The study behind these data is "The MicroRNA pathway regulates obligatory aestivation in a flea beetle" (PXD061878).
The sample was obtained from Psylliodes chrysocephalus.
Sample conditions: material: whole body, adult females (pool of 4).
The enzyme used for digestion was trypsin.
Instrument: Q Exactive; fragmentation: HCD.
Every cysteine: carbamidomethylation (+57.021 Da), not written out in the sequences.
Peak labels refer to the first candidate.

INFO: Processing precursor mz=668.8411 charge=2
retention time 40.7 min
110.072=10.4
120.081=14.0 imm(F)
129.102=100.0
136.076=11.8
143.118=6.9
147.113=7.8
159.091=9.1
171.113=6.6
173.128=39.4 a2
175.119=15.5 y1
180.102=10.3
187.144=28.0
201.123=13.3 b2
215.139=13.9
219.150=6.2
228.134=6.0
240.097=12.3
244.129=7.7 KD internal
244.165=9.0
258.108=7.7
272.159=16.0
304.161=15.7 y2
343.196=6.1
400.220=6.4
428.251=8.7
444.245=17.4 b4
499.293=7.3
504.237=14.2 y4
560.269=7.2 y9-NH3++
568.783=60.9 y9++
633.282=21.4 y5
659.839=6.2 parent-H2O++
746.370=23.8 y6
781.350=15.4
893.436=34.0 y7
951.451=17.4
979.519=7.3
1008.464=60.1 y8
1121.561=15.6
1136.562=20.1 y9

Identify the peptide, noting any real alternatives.
SLKDFLEAEER [0.99]
Probably co-isolated: TLGLGLGQEEYR (2+), giving b2 215.139, b3 272.159, y6 781.350, y8 951.451, y10 1121.561